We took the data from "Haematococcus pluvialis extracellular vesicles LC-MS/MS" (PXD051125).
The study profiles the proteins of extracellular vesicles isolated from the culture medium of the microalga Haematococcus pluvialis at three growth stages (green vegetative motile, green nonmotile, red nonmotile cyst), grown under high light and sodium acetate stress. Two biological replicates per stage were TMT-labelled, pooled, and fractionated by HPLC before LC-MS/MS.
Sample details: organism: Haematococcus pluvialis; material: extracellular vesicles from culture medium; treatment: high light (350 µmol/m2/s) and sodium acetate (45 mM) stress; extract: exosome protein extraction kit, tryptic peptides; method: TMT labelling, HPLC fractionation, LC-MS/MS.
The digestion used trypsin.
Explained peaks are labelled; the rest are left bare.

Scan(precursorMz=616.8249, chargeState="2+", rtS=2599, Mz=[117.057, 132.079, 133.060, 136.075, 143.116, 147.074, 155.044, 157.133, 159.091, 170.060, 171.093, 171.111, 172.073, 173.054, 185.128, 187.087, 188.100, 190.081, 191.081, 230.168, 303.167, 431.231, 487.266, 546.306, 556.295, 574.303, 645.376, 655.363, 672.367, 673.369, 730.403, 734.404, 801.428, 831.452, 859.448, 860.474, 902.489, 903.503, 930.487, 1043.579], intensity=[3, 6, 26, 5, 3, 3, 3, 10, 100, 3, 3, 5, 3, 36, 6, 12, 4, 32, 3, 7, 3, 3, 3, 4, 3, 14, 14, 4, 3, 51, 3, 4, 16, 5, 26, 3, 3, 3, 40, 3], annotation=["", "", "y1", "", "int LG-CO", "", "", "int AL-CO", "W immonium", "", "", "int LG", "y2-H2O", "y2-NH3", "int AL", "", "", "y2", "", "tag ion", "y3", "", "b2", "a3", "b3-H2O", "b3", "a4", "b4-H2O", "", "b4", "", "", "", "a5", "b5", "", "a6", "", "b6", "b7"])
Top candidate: (tmt)-EQSVWALGN
Probability correct: 99%
Elemental formula: C52[13C]4H86N13[15N]O17
Theoretical neutral mass: 1231.6400 Da
Error: -3.8 ppm
Matched intensity: 83%
Bond coverage: 7 of 8
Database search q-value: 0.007
Measured neutral mass: 1231.635 Da